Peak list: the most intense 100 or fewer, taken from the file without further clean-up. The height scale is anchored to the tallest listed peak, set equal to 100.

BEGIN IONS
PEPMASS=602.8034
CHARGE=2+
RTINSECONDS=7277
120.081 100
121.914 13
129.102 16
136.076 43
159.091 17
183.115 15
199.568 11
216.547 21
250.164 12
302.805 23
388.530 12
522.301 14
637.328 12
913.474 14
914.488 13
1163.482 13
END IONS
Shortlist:
1. GSFYLDLYAR [0.90]
PTMs: none
Elemental formula: C57H81N13O16
Calculated mass: 1203.5924 Da
Error: -0.1 ppm
Explained intensity: 52%
Protein match: oligopeptidase A (prlC, B4F015)
Location: 405-414
Species: Proteus mirabilis
Observed mass: 1203.592 Da
Residues whose order the peaks leave open: G1-F3, Y4-L5, L7-R10
Explained peaks:
- immonium F, 120.081
- immonium Y, 136.076
- y4, 522.301
- y5, 637.328
- y7, 913.474

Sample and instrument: Species in the dataset: Candida albicans and Proteus mirabilis HI4320. The sample: strain: HI4320; medium: KBM cell culture medium; treatment: none (unconditioned medium); time: 5 h. Digestion was done with trypsin. The instrument was Q Exactive HF.